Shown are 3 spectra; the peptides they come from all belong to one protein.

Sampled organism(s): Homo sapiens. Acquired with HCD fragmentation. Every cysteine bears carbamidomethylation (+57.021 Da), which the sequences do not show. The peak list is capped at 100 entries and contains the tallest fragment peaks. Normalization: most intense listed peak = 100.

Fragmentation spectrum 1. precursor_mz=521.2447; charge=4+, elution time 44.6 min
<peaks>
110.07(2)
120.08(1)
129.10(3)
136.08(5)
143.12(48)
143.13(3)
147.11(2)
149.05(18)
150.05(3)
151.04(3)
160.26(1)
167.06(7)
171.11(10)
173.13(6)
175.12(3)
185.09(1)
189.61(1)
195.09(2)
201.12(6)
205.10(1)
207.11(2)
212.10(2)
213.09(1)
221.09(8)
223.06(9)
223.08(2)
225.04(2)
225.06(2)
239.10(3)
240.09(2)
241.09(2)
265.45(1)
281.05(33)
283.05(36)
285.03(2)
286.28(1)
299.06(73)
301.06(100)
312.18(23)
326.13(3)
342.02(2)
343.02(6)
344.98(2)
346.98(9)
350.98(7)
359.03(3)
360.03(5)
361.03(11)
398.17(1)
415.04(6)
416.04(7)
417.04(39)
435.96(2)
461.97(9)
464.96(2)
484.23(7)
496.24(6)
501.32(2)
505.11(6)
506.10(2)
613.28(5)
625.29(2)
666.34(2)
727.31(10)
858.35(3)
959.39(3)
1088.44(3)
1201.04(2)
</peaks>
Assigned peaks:
| m/z | ion |
|---|---|
| 110.07 | imm(H) |
| 143.12 | a2 |
| 171.11 | b2 |
| 175.12 | y1 |
| 205.10 | y3-H2O++ |
| 312.18 | y2 |
| 326.13 | MGH internal |
| 484.23 | y4 |
| 496.24 | b5 |
| 613.28 | y5 |
| 666.34 | b7 |
| 727.31 | y6 |
| 858.35 | y7 |
| 959.39 | y8 |
| 1088.44 | y9 |
ID: GIMGHAVQTVETMNEGDHR
ID confidence: near certain, 99%
Lower-ranked matches: n/a

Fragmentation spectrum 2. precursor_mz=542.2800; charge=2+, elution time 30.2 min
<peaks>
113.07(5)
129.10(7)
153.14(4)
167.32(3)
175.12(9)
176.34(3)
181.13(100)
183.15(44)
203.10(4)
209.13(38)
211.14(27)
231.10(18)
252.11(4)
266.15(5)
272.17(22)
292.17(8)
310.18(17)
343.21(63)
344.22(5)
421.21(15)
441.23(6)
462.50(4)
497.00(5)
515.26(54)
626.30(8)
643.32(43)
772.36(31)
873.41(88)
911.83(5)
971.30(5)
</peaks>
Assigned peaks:
| m/z | ion |
|---|---|
| 175.12 | y1 |
| 183.15 | a2 |
| 203.10 | TE-CO internal |
| 211.14 | b2 |
| 231.10 | TE internal |
| 272.17 | y2 |
| 343.21 | y3 |
| 441.23 | b4 |
| 515.26 | y5 |
| 626.30 | y6-NH3 |
| 643.32 | y6 |
| 772.36 | y7 |
| 873.41 | y8 |
ID: PITEQGDAPR
ID confidence: very likely, 90%
Lower-ranked matches: n/a

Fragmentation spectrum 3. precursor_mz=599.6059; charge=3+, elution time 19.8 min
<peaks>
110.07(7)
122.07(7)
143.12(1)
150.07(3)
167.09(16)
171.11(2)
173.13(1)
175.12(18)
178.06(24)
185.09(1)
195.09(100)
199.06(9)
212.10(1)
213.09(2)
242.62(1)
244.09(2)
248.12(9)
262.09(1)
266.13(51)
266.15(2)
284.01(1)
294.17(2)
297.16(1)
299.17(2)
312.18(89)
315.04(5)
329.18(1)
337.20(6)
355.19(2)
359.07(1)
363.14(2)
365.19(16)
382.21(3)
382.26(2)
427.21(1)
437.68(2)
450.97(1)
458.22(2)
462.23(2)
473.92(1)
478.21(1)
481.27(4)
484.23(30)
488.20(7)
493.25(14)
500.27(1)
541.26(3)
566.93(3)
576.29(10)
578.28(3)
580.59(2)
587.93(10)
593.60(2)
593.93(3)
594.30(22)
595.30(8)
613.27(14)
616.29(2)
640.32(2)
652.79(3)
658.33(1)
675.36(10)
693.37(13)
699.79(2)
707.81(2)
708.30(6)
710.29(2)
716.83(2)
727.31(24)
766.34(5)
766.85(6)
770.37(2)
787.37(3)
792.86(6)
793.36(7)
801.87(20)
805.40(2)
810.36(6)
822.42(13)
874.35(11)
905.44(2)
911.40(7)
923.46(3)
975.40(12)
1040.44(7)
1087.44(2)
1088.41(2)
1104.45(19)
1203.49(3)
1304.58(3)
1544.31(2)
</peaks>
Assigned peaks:
| m/z | ion |
|---|---|
| 110.07 | imm(H) |
| 143.12 | AV-CO internal |
| 167.09 | a2 |
| 171.11 | AV internal |
| 175.12 | y1 |
| 195.09 | b2 |
| 242.62 | y4++ |
| 244.09 | NE internal |
| 248.12 | b3-H2O |
| 262.09 | M[+15.9949]N internal |
| 266.13 | b3 |
| 294.17 | y2-H2O |
| 299.17 | AVQ internal |
| 312.18 | y2 |
| 329.18 | VQT internal |
| 337.20 | a4 |
| 363.14 | TM[+15.9949]N internal |
| 365.19 | b4 |
| 427.21 | y3 |
| 437.68 | y7++ |
| 462.23 | b9++ |
| 484.23 | y4 |
| 488.20 | y8++ |
| 493.25 | b5 |
| 576.29 | b6-H2O |
| 578.28 | p-CH4SO+++ |
| 593.60 | p-H2O+++ |
| 593.93 | p-NH3+++ |
| 594.30 | b6 |
| 613.27 | y5 |
| 652.79 | y11++ |
| 675.36 | b7-H2O |
| 693.37 | b7 |
| 707.81 | y12-H2O++ |
| 708.30 | y12-NH3++ |
| 710.29 | y6-NH3 |
| 727.31 | y6 |
| 766.34 | y13++ |
| 792.86 | y14-H2O++ |
| 793.36 | y14-NH3++ |
| 801.87 | y14++ |
| 810.36 | y7-CH4SO |
| 822.42 | b8 |
| 874.35 | y7 |
| 905.44 | b9-H2O |
| 911.40 | y8-CH4SO |
| 923.46 | b9 |
| 975.40 | y8 |
| 1040.44 | y9-CH4SO |
| 1104.45 | y9 |
| 1304.58 | y11 |
ID: GHAVQTVETM[+15.9949]NEGDHR
ID confidence: near certain, 99%
Lower-ranked matches: n/a

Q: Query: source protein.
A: Gem-associated protein 6 (GEMIN6, Q8WXD5).

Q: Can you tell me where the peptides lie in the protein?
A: GIMGHAVQTVETMNEGDHR (59-77), GHAVQTVETMNEGDHR (62-77), PITEQGDAPR (116-125).

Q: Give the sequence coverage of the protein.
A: Coverage by residue: 29 of 167 (17%).